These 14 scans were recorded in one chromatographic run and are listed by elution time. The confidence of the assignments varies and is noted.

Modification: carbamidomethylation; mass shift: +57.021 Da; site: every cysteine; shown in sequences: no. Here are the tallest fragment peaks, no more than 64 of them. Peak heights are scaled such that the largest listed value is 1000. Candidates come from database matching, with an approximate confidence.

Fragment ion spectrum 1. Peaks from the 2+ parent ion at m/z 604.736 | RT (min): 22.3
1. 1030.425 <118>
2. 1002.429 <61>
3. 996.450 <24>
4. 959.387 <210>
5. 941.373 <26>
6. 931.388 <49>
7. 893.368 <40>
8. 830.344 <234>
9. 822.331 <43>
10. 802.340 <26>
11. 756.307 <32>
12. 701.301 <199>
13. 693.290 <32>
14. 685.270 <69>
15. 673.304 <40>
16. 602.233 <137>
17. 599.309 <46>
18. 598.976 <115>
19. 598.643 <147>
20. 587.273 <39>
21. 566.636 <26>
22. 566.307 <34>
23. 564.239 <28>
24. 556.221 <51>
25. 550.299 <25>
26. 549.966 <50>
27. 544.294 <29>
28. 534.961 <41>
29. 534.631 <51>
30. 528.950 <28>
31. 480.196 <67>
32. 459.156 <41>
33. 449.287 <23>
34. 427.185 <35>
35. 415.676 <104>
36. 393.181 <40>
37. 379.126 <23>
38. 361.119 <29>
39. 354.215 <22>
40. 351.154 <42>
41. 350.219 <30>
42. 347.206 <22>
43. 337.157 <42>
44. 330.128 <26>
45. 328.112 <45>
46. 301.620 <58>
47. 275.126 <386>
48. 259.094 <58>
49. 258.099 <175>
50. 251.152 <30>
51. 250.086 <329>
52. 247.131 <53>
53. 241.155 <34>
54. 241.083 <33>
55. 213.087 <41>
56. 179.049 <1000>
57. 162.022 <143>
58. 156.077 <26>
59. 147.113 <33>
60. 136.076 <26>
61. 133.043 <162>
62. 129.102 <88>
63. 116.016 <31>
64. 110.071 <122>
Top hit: HHPDDVEEAC
P(correct): 99%
Lower-ranked matches: none close
Calculated mass: 1207.4564 Da
Protein: Aldo-keto reductase family 1 member A1-A (akr1a1a, Q6AZW2)
Precursor neutral mass: 1207.457 Da
Termini: one end was not made by the enzyme
Ions assigned: y1 179.049, y2 250.086, y3 379.126, b2 275.126, b5 602.233, b5^2 301.620, b6 701.301, b6^2 351.154, b7 830.344, b7^2 415.676, b8 959.387, b8^2 480.196, b9 1030.425, y3-18 361.119, b8-18 941.373, a2 247.131, a6 673.304, a8 931.388, a9 1002.429, internal-PD 213.087, internal-EE-18 241.083, internal-EE 259.094, internal-PDD 328.112, internal-DDV 330.128, internal-PDDV 427.185, internal-PDDVEE 685.270, imm. H 110.071, imm. C(cam) 133.043

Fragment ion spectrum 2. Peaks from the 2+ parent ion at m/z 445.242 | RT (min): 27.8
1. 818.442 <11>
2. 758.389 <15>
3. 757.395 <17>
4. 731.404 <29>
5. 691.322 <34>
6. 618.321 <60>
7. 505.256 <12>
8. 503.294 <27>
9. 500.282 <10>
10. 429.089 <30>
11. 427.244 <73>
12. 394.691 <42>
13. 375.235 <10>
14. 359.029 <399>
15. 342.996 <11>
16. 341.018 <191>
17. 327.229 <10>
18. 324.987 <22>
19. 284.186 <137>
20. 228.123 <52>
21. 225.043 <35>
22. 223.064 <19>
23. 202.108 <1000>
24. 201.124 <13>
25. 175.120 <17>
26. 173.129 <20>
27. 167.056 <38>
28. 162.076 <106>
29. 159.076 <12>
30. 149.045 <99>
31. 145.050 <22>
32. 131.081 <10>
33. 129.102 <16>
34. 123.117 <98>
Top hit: ASLDQTVR
P(correct): 90%
Lower-ranked matches: none close
Calculated mass: 888.4665 Da
Protein: Coatomer subunit alpha (copa, Q6DRK5)
Precursor neutral mass: 888.469 Da
Termini: one end was not made by the enzyme
Ions assigned: y1 175.120, y3 375.235, y4 503.294, y5 618.321, y6 731.404, y7 818.442, b2 159.076, a2 131.081

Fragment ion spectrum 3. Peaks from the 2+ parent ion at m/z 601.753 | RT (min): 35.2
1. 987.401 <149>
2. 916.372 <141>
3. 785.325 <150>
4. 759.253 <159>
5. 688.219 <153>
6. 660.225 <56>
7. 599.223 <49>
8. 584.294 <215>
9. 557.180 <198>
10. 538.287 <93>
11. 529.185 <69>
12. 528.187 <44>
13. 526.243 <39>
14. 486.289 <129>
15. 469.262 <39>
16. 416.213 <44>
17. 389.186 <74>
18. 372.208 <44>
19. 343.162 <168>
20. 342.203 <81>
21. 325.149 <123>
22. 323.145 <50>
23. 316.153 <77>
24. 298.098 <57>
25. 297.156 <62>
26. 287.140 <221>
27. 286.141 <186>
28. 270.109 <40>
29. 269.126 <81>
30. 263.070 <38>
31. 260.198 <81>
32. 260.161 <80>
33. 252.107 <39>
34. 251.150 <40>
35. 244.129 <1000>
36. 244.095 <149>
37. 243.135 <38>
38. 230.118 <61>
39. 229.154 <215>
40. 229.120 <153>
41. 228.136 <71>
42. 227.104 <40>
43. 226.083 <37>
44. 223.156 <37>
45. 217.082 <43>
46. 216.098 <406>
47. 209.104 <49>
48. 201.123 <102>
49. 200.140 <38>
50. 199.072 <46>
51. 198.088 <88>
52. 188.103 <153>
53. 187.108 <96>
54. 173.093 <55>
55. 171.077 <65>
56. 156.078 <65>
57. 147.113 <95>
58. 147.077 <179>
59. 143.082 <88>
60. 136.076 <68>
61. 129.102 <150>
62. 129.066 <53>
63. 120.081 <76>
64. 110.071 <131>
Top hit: NTAMGSDHCPI
P(correct): 99%
Lower-ranked matches: none close
Calculated mass: 1201.4856 Da
Protein: DNA repair nuclease APEX1 (apex1, A0MTA1)
Precursor neutral mass: 1201.491 Da
Termini: one end was not made by the enzyme
Ions assigned: y2 229.154, y3 389.186, y4 526.243, y7 785.325, y8 916.372, y9 987.401, b2 216.098, b3 287.140, b2-18 198.088, b2-17 199.072, b3-18 269.126, b3-17 270.109, b7-17 660.225, a2 188.103, imm. H 110.071

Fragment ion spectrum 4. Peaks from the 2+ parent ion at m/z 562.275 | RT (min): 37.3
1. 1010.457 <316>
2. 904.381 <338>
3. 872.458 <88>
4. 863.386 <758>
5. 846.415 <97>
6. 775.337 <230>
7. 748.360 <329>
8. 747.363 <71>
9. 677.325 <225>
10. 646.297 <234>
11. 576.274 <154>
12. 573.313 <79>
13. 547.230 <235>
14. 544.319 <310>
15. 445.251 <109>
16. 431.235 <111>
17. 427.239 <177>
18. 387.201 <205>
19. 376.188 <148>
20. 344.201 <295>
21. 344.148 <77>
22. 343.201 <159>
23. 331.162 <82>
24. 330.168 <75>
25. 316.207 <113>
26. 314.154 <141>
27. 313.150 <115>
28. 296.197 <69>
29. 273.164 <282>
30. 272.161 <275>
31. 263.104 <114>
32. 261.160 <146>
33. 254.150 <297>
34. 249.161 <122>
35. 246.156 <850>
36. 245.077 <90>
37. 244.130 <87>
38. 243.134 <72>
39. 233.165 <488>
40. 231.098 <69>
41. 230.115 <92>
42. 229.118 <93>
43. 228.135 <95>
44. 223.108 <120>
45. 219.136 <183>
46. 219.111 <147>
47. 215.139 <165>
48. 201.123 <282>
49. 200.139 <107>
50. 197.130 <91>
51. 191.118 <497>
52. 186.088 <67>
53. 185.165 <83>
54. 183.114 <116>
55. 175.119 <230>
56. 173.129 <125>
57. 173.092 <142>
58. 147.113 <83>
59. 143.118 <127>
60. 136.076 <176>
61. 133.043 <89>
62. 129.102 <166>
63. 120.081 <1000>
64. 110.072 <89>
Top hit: IFDATTNN[Deamidated]AR
P(correct): 95%
Lower-ranked matches: none close
Calculated mass: 1122.5306 Da
Precursor neutral mass: 1122.535 Da
Ions assigned: y1 175.119, y2 246.156, y5 576.274, y6 677.325, y7 748.360, y8 863.386, y9 1010.457, b2 261.160, b3 376.188, a2 233.165, imm. F 120.081

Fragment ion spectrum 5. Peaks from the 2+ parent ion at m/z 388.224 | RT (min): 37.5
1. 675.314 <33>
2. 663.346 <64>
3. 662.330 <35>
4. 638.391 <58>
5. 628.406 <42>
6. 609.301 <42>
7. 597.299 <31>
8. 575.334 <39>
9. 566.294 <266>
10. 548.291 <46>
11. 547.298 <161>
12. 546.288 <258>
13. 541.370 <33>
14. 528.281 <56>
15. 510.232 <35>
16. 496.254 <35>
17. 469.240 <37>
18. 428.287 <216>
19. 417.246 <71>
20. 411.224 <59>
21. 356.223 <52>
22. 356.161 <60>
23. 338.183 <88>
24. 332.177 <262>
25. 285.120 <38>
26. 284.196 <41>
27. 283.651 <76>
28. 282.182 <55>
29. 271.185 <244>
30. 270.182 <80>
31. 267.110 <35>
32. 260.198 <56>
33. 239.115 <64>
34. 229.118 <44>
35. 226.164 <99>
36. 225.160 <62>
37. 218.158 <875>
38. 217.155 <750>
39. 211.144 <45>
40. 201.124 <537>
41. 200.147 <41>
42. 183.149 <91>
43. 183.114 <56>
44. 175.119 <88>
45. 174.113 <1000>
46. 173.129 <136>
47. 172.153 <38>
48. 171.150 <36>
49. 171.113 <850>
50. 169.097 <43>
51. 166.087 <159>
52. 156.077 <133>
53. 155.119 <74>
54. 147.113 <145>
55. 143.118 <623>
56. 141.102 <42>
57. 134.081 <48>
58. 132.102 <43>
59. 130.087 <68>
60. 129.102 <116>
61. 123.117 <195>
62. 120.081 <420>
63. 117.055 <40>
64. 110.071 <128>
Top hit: M[Oxidation]SLPAIK
P(correct): 80%
Lower-ranked matches: anything else - 20%
Precursor neutral mass: 774.433 Da
Ions assigned: y1 147.113, y2 260.198, y4 428.287, y5 541.370, y5^2 271.185, y6 628.406, y1-18 129.102, y1-17 130.087, prec-64^2 356.223

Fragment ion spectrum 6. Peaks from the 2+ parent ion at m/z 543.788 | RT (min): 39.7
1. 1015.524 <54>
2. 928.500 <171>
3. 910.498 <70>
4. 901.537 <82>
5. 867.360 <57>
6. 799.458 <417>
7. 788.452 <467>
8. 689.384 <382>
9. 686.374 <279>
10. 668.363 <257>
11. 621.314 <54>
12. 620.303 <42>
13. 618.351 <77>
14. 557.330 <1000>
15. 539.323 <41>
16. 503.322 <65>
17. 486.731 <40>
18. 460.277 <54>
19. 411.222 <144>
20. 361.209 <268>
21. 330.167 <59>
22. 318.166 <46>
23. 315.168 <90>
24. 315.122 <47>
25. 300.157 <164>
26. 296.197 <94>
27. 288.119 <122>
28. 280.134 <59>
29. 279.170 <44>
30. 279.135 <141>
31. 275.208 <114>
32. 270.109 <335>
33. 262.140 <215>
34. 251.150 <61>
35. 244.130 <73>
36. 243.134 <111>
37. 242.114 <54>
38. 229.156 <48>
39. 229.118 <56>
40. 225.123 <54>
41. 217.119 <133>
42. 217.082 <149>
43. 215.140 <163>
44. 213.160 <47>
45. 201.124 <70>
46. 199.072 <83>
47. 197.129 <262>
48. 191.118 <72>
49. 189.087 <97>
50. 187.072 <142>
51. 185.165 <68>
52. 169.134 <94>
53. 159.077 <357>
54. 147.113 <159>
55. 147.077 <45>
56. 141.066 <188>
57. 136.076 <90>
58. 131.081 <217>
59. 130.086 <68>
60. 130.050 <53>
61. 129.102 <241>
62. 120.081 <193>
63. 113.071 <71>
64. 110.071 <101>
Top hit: ASELEPVVDK
P(correct): 99%
Lower-ranked matches: none close
Calculated mass: 1085.5605 Da
Protein: Apolipoprotein A-II (apoa2, B3DFP9)
Precursor neutral mass: 1085.561 Da
Termini: one end was not made by the enzyme
Ions assigned: y1 147.113, y2 262.140, y3 361.209, y4 460.277, y5 557.330, y5^2 279.170, y6 686.374, y7 799.458, y8 928.500, y9 1015.524, b2 159.077, b3 288.119, y1-18 129.102, y1-17 130.086, y2-18 244.130, y5-18 539.323, y6-18 668.363, y8-18 910.498, b2-18 141.066, b3-18 270.109, a2 131.081, internal-PV-28 169.134, internal-SE-28 189.087, internal-PV 197.129, internal-SE-18 199.072, internal-EL-28 215.140, internal-SE 217.082, internal-EL-18 225.123, internal-EL 243.134, internal-PVV 296.197, internal-SEL 330.167, internal-PVVD 411.222

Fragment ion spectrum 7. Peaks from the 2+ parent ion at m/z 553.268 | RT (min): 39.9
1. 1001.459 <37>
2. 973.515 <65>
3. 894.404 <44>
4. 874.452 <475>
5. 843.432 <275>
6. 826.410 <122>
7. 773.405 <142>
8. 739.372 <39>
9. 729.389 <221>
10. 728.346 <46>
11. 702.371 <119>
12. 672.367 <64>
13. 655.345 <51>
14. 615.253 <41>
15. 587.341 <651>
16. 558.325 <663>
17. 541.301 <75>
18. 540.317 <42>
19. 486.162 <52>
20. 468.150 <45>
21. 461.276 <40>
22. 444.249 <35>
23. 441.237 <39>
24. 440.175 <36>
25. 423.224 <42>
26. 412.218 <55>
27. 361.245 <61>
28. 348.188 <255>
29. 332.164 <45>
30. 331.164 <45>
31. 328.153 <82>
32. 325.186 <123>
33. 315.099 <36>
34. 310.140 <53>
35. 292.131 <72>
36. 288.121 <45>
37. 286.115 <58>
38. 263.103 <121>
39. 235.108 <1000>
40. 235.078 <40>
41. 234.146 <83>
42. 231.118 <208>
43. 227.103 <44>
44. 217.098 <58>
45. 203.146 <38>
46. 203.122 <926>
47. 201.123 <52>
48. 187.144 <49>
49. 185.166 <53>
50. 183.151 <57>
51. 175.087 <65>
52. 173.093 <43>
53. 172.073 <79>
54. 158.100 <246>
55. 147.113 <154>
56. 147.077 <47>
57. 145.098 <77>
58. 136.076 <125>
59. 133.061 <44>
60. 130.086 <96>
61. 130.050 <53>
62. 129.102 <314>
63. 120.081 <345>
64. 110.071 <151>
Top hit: DFNGNPINSK
P(correct): 99%
Lower-ranked matches: none close
Calculated mass: 1104.5200 Da
Protein: Uncharacterized protein LOC100101650 precursor (a2m3b, F1QIP9)
Precursor neutral mass: 1104.521 Da
Termini: one end was not made by the enzyme
Ions assigned: y1 147.113, y2 234.146, y3 348.188, y4 461.276, y5 558.325, y6 672.367, y7 729.389, y8 843.432, b2 263.103, y1-18 129.102, y1-17 130.086, y3-17 331.164, y4-17 444.249, y5-18 540.317, y5-17 541.301, y6-17 655.345, y8-17 826.410, a2 235.108, internal-NG 172.073, internal-NGN 286.115, internal-NPI 325.186, internal-PINS 412.218, imm. F 120.081

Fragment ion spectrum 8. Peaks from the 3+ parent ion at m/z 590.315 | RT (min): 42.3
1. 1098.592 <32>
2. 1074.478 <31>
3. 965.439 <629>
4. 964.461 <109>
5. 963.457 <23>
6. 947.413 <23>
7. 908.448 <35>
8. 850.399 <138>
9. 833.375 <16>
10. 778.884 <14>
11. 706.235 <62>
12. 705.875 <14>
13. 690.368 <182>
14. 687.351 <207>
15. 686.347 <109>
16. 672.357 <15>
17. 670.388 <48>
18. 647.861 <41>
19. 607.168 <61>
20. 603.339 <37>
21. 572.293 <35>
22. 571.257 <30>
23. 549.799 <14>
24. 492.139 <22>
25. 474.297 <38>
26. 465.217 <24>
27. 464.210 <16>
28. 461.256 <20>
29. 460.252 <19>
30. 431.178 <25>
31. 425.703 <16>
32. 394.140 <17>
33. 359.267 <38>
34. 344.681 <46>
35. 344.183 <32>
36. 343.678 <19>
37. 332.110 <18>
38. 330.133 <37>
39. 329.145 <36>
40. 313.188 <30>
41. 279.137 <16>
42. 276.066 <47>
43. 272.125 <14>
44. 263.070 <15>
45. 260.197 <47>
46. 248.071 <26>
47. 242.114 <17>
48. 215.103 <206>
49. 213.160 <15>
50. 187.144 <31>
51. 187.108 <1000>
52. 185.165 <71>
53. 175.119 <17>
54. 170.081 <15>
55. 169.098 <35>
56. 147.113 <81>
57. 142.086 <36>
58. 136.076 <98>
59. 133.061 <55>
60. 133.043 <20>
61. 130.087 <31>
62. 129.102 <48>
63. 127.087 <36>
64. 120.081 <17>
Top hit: VIM[Oxidation]DPVGADGKPQLGQK
P(correct): 70%
Lower-ranked matches: anything else - 30%
Precursor neutral mass: 1767.923 Da
Ions assigned: y1 147.113, y6 670.388, y11 1098.592, y11^2 549.799, y13^2 647.861, y15^2 778.884, b2 213.160, y1-18 129.102, y1-17 130.087, a2 185.165

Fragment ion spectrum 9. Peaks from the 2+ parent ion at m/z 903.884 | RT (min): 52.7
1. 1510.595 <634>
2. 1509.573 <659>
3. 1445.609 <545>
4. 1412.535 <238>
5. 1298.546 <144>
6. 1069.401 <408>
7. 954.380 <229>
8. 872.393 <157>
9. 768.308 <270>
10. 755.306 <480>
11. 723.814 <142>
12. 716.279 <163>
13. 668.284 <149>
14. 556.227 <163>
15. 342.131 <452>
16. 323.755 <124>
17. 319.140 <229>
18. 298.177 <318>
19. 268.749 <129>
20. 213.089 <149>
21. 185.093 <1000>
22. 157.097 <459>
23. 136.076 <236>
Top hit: SPLPDEVDADSM[Oxidation]EEEK
P(correct): 90%
Lower-ranked matches: none close
Calculated mass: 1805.7513 Da
Protein: Chloride intracellular channel protein (clic5b, Q6NXB5)
Precursor neutral mass: 1805.753 Da
Termini: one end was not made by the enzyme
Ions assigned: y6 768.308, y8 954.380, y9 1069.401, y12 1412.535, y13 1509.573, y13^2 755.306, b2 185.093, b3 298.177, a2 157.097, internal-PD 213.089, internal-PDE 342.131, internal-PDEVD 556.227

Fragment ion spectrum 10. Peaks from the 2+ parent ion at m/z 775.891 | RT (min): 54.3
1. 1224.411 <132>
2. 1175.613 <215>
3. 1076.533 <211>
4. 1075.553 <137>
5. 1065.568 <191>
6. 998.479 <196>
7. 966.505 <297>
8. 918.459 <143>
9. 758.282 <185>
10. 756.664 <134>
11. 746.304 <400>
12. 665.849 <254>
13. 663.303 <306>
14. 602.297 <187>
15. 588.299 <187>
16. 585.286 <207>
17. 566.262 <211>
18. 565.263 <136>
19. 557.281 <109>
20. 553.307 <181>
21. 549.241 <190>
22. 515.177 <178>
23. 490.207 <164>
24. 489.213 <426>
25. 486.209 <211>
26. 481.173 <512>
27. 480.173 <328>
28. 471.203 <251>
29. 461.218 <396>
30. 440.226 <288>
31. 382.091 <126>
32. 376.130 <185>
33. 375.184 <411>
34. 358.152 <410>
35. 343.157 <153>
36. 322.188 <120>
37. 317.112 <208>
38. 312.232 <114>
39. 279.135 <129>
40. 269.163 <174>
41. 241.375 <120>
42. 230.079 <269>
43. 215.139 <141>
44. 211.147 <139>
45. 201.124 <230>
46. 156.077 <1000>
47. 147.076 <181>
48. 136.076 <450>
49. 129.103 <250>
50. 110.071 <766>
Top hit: YGHQVAENVLGNIH
P(correct): 99%
Lower-ranked matches: none close
Calculated mass: 1549.7637 Da
Protein: Amine oxidase (aoc2, A0A8M1N4I9)
Precursor neutral mass: 1549.767 Da
Termini: one end was not made by the enzyme
Ions assigned: y1 156.077, y2 269.163, y4 440.226, y5 553.307, y9 966.505, y10 1065.568, y12^2 665.849, b3 358.152, b4 486.209, b5 585.286, b9 998.479, y11-18 1175.613, a5 557.281, imm. H 110.071, imm. Y 136.076

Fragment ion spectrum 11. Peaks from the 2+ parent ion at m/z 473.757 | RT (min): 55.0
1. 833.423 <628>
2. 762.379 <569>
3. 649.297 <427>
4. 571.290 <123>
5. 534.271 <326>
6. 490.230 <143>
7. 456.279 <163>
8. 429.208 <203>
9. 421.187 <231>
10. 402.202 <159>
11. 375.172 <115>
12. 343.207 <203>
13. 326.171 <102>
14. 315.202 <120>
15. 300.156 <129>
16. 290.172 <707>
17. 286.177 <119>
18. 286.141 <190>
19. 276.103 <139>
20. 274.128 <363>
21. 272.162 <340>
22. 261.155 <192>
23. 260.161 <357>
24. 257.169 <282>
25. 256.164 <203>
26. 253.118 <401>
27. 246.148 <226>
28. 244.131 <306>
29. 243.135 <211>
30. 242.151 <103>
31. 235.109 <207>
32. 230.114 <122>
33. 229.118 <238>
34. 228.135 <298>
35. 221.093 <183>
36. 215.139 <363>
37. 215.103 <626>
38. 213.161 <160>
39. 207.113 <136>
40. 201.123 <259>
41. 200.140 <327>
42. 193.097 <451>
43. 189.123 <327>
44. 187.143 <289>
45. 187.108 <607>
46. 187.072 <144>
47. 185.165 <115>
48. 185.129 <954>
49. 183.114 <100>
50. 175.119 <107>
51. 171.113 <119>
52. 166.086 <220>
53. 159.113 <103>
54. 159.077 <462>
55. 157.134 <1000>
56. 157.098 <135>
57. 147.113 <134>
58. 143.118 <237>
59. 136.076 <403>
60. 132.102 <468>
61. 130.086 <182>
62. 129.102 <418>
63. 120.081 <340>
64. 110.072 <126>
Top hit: IALDLCNK
P(correct): 99%
Lower-ranked matches: none close
Calculated mass: 945.4954 Da
Protein: Platelet-activating factor acetylhydrolase (pla2g7, Q5RHM0)
Precursor neutral mass: 945.499 Da
Termini: one end was not made by the enzyme
Ions assigned: y1 147.113, y2 261.155, y3 421.187, y4 534.271, y5 649.297, y6 762.379, y7 833.423, b2 185.129, y1-18 129.102, y1-17 130.086, y2-17 244.131, a2 157.134, internal-ALD 300.156

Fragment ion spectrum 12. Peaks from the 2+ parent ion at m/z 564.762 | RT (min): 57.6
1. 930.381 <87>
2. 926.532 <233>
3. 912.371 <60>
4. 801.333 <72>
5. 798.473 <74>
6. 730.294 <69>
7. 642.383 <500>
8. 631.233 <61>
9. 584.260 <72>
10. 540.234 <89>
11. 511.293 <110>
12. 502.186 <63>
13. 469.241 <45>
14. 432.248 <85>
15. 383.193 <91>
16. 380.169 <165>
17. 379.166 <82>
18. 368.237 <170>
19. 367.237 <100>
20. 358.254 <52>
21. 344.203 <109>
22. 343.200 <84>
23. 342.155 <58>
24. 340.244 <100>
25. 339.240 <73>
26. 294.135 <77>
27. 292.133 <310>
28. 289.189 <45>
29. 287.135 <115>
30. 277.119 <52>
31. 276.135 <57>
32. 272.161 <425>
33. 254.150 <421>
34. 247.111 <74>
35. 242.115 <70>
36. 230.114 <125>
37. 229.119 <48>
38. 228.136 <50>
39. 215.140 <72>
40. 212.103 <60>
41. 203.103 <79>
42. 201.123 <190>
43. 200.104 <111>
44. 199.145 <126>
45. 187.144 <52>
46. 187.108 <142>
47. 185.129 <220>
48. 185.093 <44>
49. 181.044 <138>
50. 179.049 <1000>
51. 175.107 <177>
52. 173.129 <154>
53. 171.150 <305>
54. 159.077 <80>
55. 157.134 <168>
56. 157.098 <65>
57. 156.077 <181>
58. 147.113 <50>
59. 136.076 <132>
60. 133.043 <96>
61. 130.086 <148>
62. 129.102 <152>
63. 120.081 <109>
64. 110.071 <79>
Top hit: VVEAVECWH
P(correct): 90%
Lower-ranked matches: none close
Calculated mass: 1127.5070 Da
Protein: Agmatinase, mitochondrial (agmat, Q08C97)
Precursor neutral mass: 1127.509 Da
Termini: one end was not made by the enzyme
Ions assigned: y1 156.077, y2 342.155, y3 502.186, y4 631.233, y5 730.294, y6 801.333, y7 930.381, b2 199.145, y7-18 912.371, a2 171.150, imm. H 110.071, imm. C(cam) 133.043

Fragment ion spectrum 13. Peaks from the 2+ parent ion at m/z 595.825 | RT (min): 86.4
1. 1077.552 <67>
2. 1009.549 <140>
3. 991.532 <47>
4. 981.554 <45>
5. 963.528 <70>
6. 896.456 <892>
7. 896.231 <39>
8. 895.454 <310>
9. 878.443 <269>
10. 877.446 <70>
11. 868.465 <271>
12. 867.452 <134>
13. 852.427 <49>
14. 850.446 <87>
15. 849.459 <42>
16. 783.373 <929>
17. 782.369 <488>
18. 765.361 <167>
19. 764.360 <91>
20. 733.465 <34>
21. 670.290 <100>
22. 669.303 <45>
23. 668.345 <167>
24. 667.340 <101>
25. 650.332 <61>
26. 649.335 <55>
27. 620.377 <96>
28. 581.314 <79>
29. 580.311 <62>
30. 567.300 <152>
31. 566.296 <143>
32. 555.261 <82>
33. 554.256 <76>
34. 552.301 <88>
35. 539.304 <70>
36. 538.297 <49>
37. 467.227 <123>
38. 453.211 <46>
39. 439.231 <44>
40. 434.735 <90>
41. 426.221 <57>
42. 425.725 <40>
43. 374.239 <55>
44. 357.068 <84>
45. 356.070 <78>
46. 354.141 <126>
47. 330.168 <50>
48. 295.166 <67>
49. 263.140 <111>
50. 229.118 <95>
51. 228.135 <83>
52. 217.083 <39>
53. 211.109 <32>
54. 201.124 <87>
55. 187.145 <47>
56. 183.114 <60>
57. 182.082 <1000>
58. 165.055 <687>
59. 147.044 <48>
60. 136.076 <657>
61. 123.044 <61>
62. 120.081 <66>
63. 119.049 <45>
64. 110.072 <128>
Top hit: LNDDLFVQVK
P(correct): 50%
Lower-ranked matches: anything else - 50%
Precursor neutral mass: 1189.635 Da
Ions assigned: y3 374.239, y5 620.377, y6 733.465, y8 963.528, y9 1077.552, b2 228.135, b2-17 211.109, b5-17 554.256, imm. F 120.081

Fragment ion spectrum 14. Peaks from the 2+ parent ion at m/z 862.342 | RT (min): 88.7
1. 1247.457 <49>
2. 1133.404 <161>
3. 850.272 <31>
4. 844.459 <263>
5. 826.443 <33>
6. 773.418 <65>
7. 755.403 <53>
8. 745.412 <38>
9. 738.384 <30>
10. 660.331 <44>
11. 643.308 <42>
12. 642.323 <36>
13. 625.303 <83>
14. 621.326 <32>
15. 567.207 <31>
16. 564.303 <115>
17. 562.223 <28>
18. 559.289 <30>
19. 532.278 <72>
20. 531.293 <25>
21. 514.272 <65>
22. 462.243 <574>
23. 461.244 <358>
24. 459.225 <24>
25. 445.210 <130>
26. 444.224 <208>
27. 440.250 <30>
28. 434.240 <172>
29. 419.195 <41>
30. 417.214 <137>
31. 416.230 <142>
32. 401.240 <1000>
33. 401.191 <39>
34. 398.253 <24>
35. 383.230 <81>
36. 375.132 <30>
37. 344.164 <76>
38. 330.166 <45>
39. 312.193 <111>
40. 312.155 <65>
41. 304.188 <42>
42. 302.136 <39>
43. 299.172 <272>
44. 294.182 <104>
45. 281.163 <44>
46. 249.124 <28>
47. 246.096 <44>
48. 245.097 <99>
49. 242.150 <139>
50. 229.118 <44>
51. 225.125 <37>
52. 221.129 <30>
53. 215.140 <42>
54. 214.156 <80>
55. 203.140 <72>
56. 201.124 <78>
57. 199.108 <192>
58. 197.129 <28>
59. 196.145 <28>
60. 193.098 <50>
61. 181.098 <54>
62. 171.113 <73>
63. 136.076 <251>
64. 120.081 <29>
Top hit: DITFNPEDDDYDHQ
P(correct): 80%
Lower-ranked matches: anything else - 20%
Precursor neutral mass: 1722.669 Da
Ions assigned: y4 562.223, y9 1133.404, y9^2 567.207, y10 1247.457, b2 229.118, b3 330.166, b3-18 312.155, b4-18 459.225, a2 201.124, imm. F 120.081, imm. Y 136.076

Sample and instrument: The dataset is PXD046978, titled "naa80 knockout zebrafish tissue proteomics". The biological source of the sample is Danio rerio. Tissue lysis in NP-40 buffer, reduction/alkylation, protein aggregation capture on magnetic beads, trypsin/LysC digestion, C18 desalting; nanoLC 50 cm C18, 195 min gradient, Orbitrap Exploris 480 DDA Top15 HCD. Conditions of this sample: material: gut; genotype: wild type. The digestion used trypsin. Mass spectrometer: Orbitrap Exploris 480. Fragmentation method: HCD.